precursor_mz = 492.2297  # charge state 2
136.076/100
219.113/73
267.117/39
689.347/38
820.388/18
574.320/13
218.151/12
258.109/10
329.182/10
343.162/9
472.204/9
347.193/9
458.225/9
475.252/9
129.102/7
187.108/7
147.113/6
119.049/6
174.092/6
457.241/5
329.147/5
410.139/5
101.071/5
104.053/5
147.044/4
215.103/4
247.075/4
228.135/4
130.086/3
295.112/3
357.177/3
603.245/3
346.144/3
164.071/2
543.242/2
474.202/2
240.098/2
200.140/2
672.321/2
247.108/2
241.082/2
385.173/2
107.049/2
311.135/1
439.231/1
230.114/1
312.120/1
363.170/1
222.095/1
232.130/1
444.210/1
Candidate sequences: {"YMDVQEAK": "very strong, 99%"}
PTMs: none; Chemical formula: C42H66N10O15S; Theoretical neutral mass: 982.4430 Da; Mass error: +1.9 ppm; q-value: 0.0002; Cleavage: one end was not made by the enzyme
Assignments:
Imm-Q: 101.071
Imm-M: 104.053
y1-H2O: 129.102
y1-NH3: 130.086
Imm-Y: 136.076
y1: 147.113
int(DV-CO): 187.108
y2-H2O: 200.140
int(DV): 215.103
y2: 218.151
int(VQ): 228.135
int(QE-CO): 230.114
int(QE-H2O): 240.098
int(MD): 247.075
int(QE): 258.109
a2: 267.117
b2: 295.112
int(QEA-H2O): 311.135
int(QEA): 329.147
y3-H2O: 329.182
int(DVQ): 343.162
int(MDV): 346.144
y3: 347.193
int(VQE): 357.177
b3: 410.139
y4-H2O: 457.241
y4-NH3: 458.225
int(DVQE): 472.204
int(MDVQ): 474.202
y4: 475.252
y5: 574.320
y6-NH3: 672.321
y6: 689.347
y7: 820.388

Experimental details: The enzyme used for digestion was trypsin. Method used for fragmentation: HCD.